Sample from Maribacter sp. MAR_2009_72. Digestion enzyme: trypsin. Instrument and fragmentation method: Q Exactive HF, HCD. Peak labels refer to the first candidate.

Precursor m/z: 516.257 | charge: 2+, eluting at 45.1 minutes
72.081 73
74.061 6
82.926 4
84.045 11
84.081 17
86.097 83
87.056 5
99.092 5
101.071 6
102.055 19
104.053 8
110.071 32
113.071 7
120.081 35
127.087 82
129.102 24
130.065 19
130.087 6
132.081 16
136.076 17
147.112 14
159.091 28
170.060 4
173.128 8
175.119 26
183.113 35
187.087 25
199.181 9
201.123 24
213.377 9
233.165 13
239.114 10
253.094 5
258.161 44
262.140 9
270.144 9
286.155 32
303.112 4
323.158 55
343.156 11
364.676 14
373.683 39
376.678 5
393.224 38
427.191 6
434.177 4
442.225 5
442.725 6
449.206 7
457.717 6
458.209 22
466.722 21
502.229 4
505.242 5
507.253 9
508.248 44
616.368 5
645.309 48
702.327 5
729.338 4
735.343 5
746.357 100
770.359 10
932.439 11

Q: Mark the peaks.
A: 175.119 -> y(1)+ | 393.224 -> y(3)+ | 508.248 -> y(4)+ | 645.309 -> y(5)+ | 323.158 -> y(5)++ | 746.357 -> y(6)+ | 373.683 -> y(6)++ | 932.439 -> y(7)+ | 466.722 -> y(7)++ | 286.155 -> b(2)+ | 729.338 -> y(6)-NH3+ | 364.676 -> y(6)-H2O++ | 457.717 -> y(7)-H2O++ | 458.209 -> y(7)-NH3++ | 258.161 -> a(2)+ | 507.253 -> precursor-H2O++ | 239.114 -> internal TH | 253.094 -> internal HD | 72.081 -> imm. V | 74.061 -> imm. T | 110.071 -> imm. H | 120.081 -> imm. F | 159.091 -> imm. W

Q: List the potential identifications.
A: VWTHDAFR
Estimated probability: 99%

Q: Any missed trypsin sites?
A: No missed cleavages.

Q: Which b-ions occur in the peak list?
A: b2.

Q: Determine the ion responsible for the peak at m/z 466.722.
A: That's y(7)++ at m/z 466.722, in other words the last 7 residues (WTHDAFR), charge 2+.

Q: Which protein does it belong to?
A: Transketolase (SAMN05192545_0887, A0ABY0U8A1, Maribacter dokdonensis), residues 458 to 465; the same sequence is also encoded elsewhere (other genes: 3).